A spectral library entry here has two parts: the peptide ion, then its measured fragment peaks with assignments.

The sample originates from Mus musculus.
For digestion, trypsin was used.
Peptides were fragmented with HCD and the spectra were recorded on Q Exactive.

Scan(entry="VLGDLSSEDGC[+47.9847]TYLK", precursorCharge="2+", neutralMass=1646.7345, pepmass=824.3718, peakList={
    129.102: (21, "y1-18"),
    130.086: (30, "y1-17"),
    136.075: (9, "imm. Y"),
    147.112: (53, "y1"),
    185.164: (66, "a2"),
    201.122: (6, "internal LS"),
    204.267: 17,
    213.159: (32, "b2"),
    219.115: 6,
    242.185: (6, "a3"),
    247.110: 9,
    249.158: (7, "internal YL-28"),
    260.196: (48, "y2"),
    265.118: (6, "internal TY"),
    270.180: (6, "b3"),
    277.153: (5, "internal YL"),
    286.139: (37, "internal LGD"),
    304.131: 7,
    339.202: 4,
    355.160: 6,
    371.228: 10,
    373.171: (5, "internal GDLS"),
    385.207: (27, "b4"),
    399.222: (8, "internal LGDL"),
    423.259: (100, "y3"),
    453.270: 5,
    454.228: 6,
    470.296: (10, "a5"),
    498.291: (5, "b5"),
    524.306: (48, "y4"),
    623.159: 4,
    675.299: (6, "y5"),
    710.191: 5,
    732.318: (5, "y6"),
    847.347: (5, "y7"),
    1063.423: (5, "y9"),
    1114.568: 5,
    1125.501: 6,
    1178.572: 6,
    1180.569: 6
})
Chance of being right: 0.90